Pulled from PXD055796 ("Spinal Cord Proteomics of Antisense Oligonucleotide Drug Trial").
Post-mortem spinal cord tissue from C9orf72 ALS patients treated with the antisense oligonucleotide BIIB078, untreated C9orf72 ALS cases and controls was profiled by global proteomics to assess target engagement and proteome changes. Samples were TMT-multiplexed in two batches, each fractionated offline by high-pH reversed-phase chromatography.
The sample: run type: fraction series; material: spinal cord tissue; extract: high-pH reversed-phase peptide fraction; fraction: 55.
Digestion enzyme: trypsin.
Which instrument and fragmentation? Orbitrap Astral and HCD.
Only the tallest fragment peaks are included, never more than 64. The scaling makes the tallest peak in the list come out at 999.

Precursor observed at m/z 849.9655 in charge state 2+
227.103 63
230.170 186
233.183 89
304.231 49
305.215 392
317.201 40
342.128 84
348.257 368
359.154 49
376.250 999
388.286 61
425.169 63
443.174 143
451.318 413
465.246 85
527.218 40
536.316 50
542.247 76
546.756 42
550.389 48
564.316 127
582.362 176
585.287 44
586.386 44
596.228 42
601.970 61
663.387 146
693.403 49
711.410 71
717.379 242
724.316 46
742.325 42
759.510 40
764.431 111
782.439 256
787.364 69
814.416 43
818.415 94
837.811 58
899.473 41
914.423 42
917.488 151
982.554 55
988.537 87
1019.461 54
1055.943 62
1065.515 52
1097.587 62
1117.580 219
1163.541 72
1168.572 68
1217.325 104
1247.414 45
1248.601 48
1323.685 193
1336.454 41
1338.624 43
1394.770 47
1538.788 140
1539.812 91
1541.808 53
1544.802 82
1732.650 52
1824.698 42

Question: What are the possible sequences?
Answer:
- [+304.2071]-APEDTVAEMK[+304.2071] - 99%

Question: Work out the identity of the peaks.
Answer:
  227.103 int PE
  305.215 intact tag
  342.128 int PED
  348.257 a1
  376.250 b1
  451.318 y1
  542.247 int PEDTV
  582.362 y2
  693.403 y3-H2O
  711.410 y3
  717.379 b4
  764.431 y4-H2O
  782.439 y4
  818.415 b5
  899.473 b6-H2O
  917.488 b6
  982.554 y6
  988.537 b7
  1097.587 y7
  1117.580 b8
  1248.601 b9
  1323.685 y9

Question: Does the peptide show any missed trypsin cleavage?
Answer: None.

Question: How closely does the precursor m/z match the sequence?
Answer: That is an error of +0.5 ppm, since the calculated m/z is 849.9650.

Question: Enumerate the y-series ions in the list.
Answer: y1, y2, y3, y4, y6, y7 and y9.